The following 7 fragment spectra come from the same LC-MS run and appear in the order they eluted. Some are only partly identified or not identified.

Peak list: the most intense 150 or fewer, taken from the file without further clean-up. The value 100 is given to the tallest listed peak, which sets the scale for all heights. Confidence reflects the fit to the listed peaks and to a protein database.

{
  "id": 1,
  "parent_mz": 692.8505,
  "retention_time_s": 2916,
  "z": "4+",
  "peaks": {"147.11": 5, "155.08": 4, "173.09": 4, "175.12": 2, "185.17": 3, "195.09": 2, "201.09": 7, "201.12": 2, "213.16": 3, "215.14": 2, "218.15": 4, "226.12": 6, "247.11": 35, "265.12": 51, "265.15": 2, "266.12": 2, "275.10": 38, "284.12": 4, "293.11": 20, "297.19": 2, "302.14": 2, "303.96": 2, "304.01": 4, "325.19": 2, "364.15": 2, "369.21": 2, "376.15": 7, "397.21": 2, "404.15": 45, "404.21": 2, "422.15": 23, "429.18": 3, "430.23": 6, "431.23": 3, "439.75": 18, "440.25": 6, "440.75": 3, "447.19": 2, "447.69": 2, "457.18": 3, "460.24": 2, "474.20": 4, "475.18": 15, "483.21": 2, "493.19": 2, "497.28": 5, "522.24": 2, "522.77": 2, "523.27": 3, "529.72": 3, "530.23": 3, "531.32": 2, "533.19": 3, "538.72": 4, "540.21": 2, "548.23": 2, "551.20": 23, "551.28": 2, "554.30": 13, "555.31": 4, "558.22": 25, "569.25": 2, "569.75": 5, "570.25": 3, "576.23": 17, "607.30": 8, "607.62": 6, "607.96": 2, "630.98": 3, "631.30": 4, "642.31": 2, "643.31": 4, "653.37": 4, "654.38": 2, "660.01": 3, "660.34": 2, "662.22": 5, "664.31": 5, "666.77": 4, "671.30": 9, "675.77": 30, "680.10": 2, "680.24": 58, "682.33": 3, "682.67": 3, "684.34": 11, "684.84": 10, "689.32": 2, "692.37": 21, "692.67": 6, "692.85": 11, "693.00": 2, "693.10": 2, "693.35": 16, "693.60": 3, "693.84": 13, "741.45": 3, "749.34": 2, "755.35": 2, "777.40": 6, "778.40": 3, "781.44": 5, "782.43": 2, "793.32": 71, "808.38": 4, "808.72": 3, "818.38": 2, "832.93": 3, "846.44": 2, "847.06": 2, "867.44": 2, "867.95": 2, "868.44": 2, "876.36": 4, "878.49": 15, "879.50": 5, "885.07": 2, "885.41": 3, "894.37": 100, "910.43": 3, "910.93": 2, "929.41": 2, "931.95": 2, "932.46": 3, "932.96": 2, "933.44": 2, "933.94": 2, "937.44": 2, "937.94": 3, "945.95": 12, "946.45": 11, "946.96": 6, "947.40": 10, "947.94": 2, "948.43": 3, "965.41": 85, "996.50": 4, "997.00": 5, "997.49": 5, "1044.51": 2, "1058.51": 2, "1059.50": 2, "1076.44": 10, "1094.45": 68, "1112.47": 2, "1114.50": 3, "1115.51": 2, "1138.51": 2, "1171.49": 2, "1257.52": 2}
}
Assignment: GHNGLQGLP(+15.99)GLAGHHGDQGAPGAVGPAGPR - very low
Ion assignments: y1 (175.12) | b2 (195.09) | y10^2+ (439.75) | y10^2+ M+1 (440.25) | y10^2+ M+2 (440.75) | y5 (497.28) | y6 (554.30) | y6 M+1 (555.31) | b6 (607.30) | b20^3+ (630.98) | y7 (653.37) | y7 M+1 (654.38) | b7 (664.31) | b22^3+ (682.33) | b22^3+ M+1 (682.67) | parent^4+ (692.85) | parent^4+ M+1 (693.10) | b8 (777.40) | b8 M+1 (778.40) | y9 (781.44) | y10 (878.49) | b19^2+ (910.43) | b19^2+ M+1 (910.93) | b20-NH3^2+ (937.44) | b20-NH3^2+ M+1 (937.94) | b20^2+ (945.95) | b20^2+ M+1 (946.45) | b20^2+ M+2 (946.96) | y22^2+ (996.50) | y22^2+ M+1 (997.00) | y23-NH3^2+ (1044.51) | b23^2+ (1058.51)

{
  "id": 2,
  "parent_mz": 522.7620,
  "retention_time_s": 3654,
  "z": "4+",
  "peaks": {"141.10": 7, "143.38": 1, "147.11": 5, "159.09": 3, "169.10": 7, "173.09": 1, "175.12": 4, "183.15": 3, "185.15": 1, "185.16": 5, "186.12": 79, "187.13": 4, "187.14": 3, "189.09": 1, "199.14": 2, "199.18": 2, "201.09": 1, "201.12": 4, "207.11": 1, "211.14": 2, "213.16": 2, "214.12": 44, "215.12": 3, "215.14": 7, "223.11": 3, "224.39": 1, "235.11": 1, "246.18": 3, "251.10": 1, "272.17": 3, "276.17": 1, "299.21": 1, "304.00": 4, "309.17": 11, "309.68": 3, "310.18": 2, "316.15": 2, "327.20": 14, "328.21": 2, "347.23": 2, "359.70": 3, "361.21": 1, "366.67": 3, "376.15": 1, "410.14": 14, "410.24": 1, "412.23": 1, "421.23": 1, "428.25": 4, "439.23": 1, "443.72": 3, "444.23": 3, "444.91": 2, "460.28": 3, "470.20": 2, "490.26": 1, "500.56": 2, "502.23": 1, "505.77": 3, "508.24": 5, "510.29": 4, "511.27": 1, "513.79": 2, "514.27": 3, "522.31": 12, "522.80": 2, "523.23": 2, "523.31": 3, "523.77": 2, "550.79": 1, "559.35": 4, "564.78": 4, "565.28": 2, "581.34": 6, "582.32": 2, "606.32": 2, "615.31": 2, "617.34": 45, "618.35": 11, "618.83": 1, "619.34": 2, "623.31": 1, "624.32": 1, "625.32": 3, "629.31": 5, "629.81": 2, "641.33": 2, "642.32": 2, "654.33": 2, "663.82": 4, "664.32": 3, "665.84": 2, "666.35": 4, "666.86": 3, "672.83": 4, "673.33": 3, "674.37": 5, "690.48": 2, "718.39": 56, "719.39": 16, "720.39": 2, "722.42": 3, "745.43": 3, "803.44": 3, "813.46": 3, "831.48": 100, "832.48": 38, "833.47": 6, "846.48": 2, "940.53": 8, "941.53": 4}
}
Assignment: ERIDTRN(+0.98)ELESYAYSLK - high
Ion assignments: y1 (147.11) | y3 (347.23) | b7^2+ (443.72) | b8^2+ (508.24) | y4 (510.29) | b4 (514.27) | b9^2+ (564.78) | b9^2+ M+1 (565.28) | y5 (581.34) | b5 (615.31) | b10^2+ (629.31) | b10^2+ M+1 (629.81) | b11-H2O^2+ (663.82) | b11-H2O^2+ M+1 (664.32) | b11^2+ (672.83) | b11^2+ M+1 (673.33)

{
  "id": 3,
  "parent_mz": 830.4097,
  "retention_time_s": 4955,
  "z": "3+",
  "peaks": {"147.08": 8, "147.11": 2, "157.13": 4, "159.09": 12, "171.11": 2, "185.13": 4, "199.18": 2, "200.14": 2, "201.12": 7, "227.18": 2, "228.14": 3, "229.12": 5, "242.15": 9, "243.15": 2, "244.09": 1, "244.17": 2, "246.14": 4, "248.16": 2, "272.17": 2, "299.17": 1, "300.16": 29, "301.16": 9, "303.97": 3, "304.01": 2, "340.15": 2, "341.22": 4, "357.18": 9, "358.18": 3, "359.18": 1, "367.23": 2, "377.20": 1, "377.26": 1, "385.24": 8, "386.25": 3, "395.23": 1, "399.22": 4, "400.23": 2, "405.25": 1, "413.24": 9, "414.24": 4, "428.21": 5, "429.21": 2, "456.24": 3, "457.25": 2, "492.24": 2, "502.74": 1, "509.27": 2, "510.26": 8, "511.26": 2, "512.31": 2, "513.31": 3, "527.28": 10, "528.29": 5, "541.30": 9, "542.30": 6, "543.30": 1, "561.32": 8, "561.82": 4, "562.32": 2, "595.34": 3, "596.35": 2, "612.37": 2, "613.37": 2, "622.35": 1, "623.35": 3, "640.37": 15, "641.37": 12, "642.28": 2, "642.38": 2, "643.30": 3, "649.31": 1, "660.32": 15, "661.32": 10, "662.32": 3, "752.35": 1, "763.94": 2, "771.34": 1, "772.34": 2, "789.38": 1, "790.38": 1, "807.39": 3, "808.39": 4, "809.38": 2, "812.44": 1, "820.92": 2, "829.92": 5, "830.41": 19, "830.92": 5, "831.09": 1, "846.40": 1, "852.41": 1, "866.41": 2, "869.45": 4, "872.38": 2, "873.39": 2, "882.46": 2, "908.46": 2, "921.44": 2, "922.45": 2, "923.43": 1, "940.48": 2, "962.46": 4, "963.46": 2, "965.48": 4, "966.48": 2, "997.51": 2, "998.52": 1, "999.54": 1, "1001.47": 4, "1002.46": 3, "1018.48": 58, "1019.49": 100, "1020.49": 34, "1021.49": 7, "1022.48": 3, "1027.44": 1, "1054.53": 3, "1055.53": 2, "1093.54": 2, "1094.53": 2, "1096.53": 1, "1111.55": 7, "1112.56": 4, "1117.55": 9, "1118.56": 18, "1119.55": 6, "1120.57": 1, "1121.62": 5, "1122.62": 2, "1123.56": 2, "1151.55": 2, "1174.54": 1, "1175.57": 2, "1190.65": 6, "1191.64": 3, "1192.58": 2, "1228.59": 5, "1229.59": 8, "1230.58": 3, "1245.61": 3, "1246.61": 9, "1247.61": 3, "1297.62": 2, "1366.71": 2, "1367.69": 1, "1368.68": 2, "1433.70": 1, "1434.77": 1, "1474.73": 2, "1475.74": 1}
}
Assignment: VEGAFPVTMLPGDGVGPELM(+15.99)HAVK plus a sodium ion in place of a proton (+21.982 Da), site not determined - very low
Ion assignments: y1 (147.11) | a2 (201.12) | b2 (229.12) | b4 (357.18) | b4 M+1 (358.18) | internal PVTM (429.21) | y9^2+ (510.26) | internal PVTML (542.30) | internal PVTML M+1 (543.30) | parent^3+ (830.41) | y8 (962.46) | y8 M+1 (963.46) | y9-H2O (1001.47) | y9-H2O M+1 (1002.46) | y9 (1019.49) | y9 M+1 (1020.49) | y9 M+2 (1021.49) | y21-H2O^2+ (1093.54) | y10 (1118.56) | y10 M+1 (1119.55) | y11 (1175.57)

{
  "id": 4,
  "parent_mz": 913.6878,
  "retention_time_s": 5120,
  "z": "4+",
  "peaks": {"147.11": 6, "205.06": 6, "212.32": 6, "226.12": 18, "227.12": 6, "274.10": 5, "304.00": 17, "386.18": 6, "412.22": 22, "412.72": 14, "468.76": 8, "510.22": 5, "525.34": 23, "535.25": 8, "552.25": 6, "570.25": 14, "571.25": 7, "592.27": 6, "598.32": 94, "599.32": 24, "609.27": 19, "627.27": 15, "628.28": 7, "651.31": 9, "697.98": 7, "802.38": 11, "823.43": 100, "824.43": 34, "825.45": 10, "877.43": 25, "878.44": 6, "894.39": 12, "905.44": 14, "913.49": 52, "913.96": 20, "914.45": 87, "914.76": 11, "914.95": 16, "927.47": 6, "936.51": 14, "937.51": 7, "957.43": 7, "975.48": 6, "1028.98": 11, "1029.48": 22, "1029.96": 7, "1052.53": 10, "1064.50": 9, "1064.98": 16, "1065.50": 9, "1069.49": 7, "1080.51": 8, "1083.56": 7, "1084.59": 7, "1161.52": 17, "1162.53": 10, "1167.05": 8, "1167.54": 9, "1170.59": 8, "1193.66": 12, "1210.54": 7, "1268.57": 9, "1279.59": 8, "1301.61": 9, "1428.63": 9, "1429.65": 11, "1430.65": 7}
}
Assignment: TGDAGPAGP(+15.99)PGP(+15.99)PGP(+15.99)PGPP(+15.99)GPPSGGYDLSFLPQPPQEK - very low; alternatively TGDAGPAGPP(+15.99)GP(+15.99)PGP(+15.99)PGP(+15.99)PGPPSGGYDLSFLPQPPQEK - very low; alternatively TGDAGPAGP(+15.99)PGPP(+15.99)GP(+15.99)PGP(+15.99)PGPPSGGYDLSFLPQPPQEK - very low; alternatively TGDAGPAGP(+15.99)PGP(+15.99)PGPP(+15.99)GP(+15.99)PGPPSGGYDLSFLPQPPQEK - very low
Ion assignments under the best match: y1 (147.11) | internal PQ (226.12) | internal PQ M+1 (227.12) | b3 (274.10) | y7^2+ (412.22) | y7^2+ M+1 (412.72) | y8^2+ (468.76) | internal P(+15.99)PGP(+15.99)PG (535.25) | b7-H2O (552.25) | b7 (570.25) | y5 (598.32) | y5 M+1 (599.32) | b8-H2O (609.27) | b8 (627.27) | b8 M+1 (628.28) | y7 (823.43) | y7 M+1 (824.43) | b11 (894.39) | y8 (936.51) | y8 M+1 (937.51) | b14 (1161.52) | b14 M+1 (1162.53) | b17 (1428.63)

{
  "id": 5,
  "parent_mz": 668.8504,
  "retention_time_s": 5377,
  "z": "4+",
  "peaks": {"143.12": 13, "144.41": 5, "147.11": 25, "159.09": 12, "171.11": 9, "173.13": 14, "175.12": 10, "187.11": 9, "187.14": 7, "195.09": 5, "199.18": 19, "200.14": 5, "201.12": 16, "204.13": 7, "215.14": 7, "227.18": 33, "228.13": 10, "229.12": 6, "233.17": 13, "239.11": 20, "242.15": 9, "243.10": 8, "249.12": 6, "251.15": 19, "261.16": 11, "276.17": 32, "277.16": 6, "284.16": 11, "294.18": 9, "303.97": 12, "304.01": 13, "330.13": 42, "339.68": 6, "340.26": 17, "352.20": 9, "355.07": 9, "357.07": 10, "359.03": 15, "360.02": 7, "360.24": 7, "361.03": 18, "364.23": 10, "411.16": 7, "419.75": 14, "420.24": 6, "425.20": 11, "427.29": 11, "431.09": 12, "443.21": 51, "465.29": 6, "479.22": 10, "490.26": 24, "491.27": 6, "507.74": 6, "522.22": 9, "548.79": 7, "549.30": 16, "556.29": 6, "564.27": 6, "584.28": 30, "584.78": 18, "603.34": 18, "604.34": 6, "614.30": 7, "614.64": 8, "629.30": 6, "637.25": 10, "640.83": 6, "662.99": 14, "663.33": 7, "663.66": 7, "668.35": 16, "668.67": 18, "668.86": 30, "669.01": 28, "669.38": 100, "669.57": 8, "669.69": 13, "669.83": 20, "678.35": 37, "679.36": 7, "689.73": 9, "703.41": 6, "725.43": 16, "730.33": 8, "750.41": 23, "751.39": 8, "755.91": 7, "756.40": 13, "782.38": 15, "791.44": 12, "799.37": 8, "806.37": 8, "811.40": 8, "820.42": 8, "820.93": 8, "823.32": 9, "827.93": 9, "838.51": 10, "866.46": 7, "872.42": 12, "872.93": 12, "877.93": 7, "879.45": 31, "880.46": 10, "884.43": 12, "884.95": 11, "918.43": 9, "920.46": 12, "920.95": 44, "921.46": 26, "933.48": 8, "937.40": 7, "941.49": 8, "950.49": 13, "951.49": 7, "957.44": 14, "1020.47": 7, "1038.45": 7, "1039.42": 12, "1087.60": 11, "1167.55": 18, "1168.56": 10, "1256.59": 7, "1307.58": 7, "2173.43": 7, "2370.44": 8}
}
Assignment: LHIAQDINQENLQLFLGSYN(+0.98)GRK - moderate
Ion assignments: y1 (147.11) | y4^3+ (159.09) | b2 (251.15) | b6^2+ (339.68) | y3 (360.24) | b3 (364.23) | b6 (678.35) | b6 M+1 (679.36) | y13^2+ (755.91) | y7 (782.38) | b7 (791.44) | y14^2+ (820.42)

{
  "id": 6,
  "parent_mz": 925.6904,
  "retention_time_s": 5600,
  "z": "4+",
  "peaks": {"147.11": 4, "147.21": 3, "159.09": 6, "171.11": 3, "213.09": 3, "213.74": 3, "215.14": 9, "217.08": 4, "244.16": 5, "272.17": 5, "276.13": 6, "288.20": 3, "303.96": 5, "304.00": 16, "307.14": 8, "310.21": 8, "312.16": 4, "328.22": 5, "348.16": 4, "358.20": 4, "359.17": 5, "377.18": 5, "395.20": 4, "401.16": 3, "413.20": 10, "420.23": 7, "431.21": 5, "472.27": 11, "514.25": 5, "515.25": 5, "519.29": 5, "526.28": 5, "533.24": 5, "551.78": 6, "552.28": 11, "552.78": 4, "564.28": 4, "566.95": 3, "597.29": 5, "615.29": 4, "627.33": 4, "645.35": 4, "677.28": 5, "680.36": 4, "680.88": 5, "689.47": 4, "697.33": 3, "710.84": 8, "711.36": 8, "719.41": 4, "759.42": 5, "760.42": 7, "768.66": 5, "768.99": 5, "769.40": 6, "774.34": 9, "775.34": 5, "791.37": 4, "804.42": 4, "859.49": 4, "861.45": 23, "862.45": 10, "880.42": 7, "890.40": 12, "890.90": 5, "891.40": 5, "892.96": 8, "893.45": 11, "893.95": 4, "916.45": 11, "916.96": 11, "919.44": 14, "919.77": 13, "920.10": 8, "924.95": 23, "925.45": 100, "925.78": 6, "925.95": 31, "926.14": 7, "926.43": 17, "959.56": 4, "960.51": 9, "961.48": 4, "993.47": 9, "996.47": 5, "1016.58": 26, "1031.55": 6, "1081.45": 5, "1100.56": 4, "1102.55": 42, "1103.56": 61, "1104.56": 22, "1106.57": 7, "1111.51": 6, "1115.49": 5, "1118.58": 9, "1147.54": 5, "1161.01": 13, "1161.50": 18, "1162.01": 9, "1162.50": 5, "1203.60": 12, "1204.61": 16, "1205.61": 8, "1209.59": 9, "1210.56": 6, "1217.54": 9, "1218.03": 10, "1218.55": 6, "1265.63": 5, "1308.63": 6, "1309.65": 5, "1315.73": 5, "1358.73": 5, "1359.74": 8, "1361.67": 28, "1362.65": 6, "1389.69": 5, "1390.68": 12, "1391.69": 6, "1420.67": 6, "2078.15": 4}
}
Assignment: ALENDPDC(+57.02)RHVIPM(+15.99)DPNTNDLFSAVGDGIVLC(+57.02)K via the M+1 peak - moderate; alternatively ALENDPDC(+57.02)RHVIP(+15.99)MDPNTNDLFSAVGDGIVLC(+57.02)K via the M+1 peak - very low
Ion assignments under the best match: y1 (147.11) | y2 (307.14) | y3 (420.23) | y4 (519.29) | b12^2+ (710.84) | b20^3+ (774.34) | y7 (804.42) | y8 (861.45) | y8 M+1 (862.45) | b15^2+ (890.40) | b15^2+ M+1 (890.90) | b15^2+ M+2 (891.40) | y9 (960.51) | y10 (1031.55) | y11-H2O (1100.56) | y11 (1118.58) | b20^2+ (1161.01) | b20^2+ M+1 (1161.50) | b20^2+ M+2 (1162.01) | b21^2+ (1217.54) | b21^2+ M+1 (1218.03) | b12 (1420.67)

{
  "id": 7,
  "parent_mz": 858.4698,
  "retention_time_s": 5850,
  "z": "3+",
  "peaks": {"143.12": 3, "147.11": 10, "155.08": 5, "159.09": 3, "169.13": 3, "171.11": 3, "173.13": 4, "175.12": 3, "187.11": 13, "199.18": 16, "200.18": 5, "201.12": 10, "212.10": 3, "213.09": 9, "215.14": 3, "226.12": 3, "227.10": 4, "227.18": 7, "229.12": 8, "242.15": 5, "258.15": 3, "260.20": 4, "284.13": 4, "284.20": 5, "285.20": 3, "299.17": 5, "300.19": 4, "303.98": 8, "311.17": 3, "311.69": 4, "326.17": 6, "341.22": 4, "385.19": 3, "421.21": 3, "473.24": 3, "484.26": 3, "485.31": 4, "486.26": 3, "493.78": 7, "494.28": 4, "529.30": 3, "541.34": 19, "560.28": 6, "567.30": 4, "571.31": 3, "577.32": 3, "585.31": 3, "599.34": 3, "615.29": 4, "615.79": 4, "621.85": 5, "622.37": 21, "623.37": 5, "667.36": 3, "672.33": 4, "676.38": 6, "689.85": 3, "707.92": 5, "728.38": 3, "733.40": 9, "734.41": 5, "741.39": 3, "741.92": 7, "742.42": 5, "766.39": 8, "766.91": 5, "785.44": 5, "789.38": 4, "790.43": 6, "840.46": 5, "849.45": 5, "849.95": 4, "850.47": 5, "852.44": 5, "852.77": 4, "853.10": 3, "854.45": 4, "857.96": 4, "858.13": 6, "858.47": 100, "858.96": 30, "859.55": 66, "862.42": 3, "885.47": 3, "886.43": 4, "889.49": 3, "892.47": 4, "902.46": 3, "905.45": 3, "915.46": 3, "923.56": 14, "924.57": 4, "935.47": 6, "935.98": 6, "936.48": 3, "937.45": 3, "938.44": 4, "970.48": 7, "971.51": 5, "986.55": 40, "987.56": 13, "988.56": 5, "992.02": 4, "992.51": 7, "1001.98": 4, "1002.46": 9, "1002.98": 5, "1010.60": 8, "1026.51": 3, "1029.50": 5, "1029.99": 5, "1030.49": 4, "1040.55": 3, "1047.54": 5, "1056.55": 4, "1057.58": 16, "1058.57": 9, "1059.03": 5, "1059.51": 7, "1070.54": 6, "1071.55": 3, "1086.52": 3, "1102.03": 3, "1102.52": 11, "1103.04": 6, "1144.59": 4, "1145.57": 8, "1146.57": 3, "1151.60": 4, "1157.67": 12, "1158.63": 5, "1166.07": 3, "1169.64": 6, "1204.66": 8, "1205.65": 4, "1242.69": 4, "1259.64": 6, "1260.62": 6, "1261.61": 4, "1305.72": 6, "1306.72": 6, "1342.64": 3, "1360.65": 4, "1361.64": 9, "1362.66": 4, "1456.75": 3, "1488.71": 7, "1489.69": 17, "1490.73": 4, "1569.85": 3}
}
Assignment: VETGVLK(+58.01)PGMVVTFAPVNVTTEVK - moderate
Ion assignments: y1 (147.11) | a2 (201.12) | b2 (229.12) | internal TGV (258.15) | internal VVT (300.19) | internal PVN (311.17) | b5 (486.26) | y9^2+ (493.78) | y10^2+ (529.30) | y5 (577.32) | b11^2+ (585.31) | b6 (599.34) | y6 (676.38) | b7 (785.44) | y7 (790.43) | parent^3+ (858.47) | y8 (889.49) | y9 (986.55) | y9 M+1 (987.56) | y9 M+2 (988.56) | y10-NH3 (1040.55) | y10 (1057.58) | y10 M+1 (1058.57) | b10 (1070.54) | b11-H2O (1151.60) | b11 (1169.64) | y11 (1204.66) | y12 (1305.72) | y12 M+1 (1306.72) | b15-H2O (1569.85)

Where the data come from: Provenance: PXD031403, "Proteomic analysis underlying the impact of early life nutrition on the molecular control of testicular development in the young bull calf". The analysed material came from Bos taurus. Sample conditions: material: testes parenchyma. Proteolysis: trypsin. For these measurements the instrument was Q Exactive and fragmentation was done by HCD.